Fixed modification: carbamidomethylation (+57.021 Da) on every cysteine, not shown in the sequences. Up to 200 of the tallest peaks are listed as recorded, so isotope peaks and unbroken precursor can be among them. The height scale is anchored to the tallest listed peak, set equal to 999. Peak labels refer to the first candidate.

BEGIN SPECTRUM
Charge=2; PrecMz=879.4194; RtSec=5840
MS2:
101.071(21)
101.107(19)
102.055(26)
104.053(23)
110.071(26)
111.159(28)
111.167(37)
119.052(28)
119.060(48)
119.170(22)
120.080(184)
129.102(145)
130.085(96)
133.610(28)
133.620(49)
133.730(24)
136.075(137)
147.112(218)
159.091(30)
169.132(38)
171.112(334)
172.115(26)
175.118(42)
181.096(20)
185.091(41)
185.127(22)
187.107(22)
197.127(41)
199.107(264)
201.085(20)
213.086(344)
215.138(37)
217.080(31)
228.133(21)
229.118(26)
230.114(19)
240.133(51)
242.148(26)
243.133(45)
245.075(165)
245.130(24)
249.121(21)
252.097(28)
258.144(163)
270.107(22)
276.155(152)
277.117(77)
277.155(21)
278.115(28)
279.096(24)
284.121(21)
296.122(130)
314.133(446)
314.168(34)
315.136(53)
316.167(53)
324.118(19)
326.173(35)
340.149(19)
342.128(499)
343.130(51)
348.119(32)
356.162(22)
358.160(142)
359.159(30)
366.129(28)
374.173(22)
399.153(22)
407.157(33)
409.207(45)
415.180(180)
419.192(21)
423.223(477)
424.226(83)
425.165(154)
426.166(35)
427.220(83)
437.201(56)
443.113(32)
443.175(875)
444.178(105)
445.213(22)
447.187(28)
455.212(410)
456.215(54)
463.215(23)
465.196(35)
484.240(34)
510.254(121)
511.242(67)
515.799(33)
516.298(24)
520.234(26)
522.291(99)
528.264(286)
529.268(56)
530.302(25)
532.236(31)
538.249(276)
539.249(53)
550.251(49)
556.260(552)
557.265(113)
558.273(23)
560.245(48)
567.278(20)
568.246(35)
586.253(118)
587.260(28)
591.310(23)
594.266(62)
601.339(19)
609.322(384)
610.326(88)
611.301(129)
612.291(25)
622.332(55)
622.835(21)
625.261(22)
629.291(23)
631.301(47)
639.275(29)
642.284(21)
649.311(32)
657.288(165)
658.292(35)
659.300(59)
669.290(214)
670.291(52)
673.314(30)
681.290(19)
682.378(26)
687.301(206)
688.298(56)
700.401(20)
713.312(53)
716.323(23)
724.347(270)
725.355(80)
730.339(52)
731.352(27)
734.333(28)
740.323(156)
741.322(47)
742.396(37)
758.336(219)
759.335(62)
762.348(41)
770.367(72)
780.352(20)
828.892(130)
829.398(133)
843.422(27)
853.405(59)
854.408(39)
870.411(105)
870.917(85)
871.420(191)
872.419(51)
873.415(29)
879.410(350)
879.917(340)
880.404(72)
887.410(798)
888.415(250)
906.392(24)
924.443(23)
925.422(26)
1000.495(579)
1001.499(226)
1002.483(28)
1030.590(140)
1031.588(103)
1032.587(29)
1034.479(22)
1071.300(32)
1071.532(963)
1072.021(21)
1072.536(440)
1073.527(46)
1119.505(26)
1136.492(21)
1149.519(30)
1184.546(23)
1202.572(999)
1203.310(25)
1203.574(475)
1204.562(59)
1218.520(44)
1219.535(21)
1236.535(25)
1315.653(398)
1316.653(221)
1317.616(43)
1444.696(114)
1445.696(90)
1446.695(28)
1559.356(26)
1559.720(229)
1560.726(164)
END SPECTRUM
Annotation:
* 147.112 = y1 +K
* 276.155 = y2 +E
* 423.223 = y3 +F
* 522.291 = y4 +V
* 609.322 = y5 +S
* 724.347 = y6 +D
* 887.410 = y7 +Y
* 1000.495 = y8 +I
* 1071.532 = y9 +A
* 1202.572 = y10 +M
* 1315.653 = y11 +L
* 1444.696 = y12 +E
* 1559.720 = y13 +D
* 828.892 = y14(2+) +P
* 199.107 = b2 +TP
* 314.133 = b3 +D
* 443.175 = b4 +E
* 556.260 = b5 +L
* 687.301 = b6 +M
* 758.336 = b7 +A
* 871.420 = b8 +I
* 1034.479 = b9 +Y
* 1149.519 = b10 +D
* 1236.535 = b11 +S
* 129.102 = y1-H2O
* 130.085 = y1-NH3
* 258.144 = y2-H2O
* 591.310 = y5-H2O
* 181.096 = b2-H2O
* 296.122 = b3-H2O
* 425.165 = b4-H2O
* 538.249 = b5-H2O
* 669.290 = b6-H2O
* 740.323 = b7-H2O
* 853.405 = b8-H2O
* 1218.520 = b11-H2O
* 171.112 = a2
* 415.180 = a4
* 528.264 = a5
* 659.300 = a6
* 730.339 = a7
* 843.422 = a8
* 870.411 = precursor-H2O(2+)
* 879.410 = precursor(2+)
* 185.091 = int. PD-CO
* 185.127 = int. AI
* 187.107 = int. SV
* 213.086 = int. PD
* 215.138 = int. EL-CO
* 217.080 = int. DE-CO
* 243.133 = int. EL
* 245.075 = int. DE
* 245.130 = int. LM
* 249.121 = int. FE-CO
* 277.117 = int. FE
* 277.155 = int. IY
* 279.096 = int. YD
* 316.167 = int. LMA
* 324.118 = int. PDE-H2O
* 340.149 = int. DEL-H2O
* 342.128 = int. PDE
* 348.119 = int. YDS-H2O
* 356.162 = int. ELM-H2O
* 358.160 = int. DEL
* 366.129 = int. YDS
* 374.173 = int. ELM
* 445.213 = int. ELMA
* 455.212 = int. PDEL
* 463.215 = int. AIYD
* 465.196 = int. YDSV
* 586.253 = int. PDELM
* 657.288 = int. PDELMA
* 101.107 = imm(K)
* 102.055 = imm(E)
* 104.053 = imm(M)
* 120.080 = imm(F)
* 136.075 = imm(Y)
* 172.115 = a2 M+1
* 315.136 = b3 M+1
* 343.130 = int. PDE M+1
* 359.159 = int. DEL M+1
* 424.226 = y3 M+1
* 426.166 = b4-H2O M+1
* 444.178 = b4 M+1
* 456.215 = int. PDEL M+1
* 529.268 = a5 M+1
* 539.249 = b5-H2O M+1
* 557.265 = b5 M+1
* 558.273 = b5 M+2
* 587.260 = int. PDELM M+1
* 610.326 = y5 M+1
* 658.292 = int. PDELMA M+1
* 670.291 = b6-H2O M+1
* 688.298 = b6 M+1
* 725.355 = y6 M+1
* 741.322 = b7-H2O M+1
* 759.335 = b7 M+1
* 829.398 = y14(2+) M+1
* 854.408 = b8-H2O M+1
* 870.917 = precursor-H2O(2+) M+1
* 872.419 = b8 M+1
* 873.415 = b8 M+2
* 879.917 = precursor(2+) M+1
* 888.415 = y7 M+1
* 1001.499 = y8 M+1
* 1072.536 = y9 M+1
* 1203.574 = y10 M+1
* 1316.653 = y11 M+1
* 1445.696 = y12 M+1
* 1446.695 = y12 M+2
* 1560.726 = y13 M+1
Leading candidate: TPDELMAIYDSVFEK, probability 0.99
PTMs: none
Elemental formula: C79H120N16O27S
Mass error: +0.7 ppm
Explained intensity: 85%
Bonds covered: 14 of 14
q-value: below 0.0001
From protein: EF-hand domain-containing protein (AXG93_1027s1020, A0A176W318)
Position in protein: 66-80
Neutral mass: 1756.824 Da
Residues the ladder does not order: none

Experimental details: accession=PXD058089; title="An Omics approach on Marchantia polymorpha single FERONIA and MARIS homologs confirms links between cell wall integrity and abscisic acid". Sample: Marchantia polymorpha. Conditions of this sample: run type: fraction series; material: thallus with rhizoids; pooled conditions: Tak-1, Tak-2, Mpfer-1, Mpmri-1; extract: strong cation exchange fractionation; fraction: SCX fraction 8. enzyme=trypsin. These are HCD spectra acquired on Q Exactive Plus.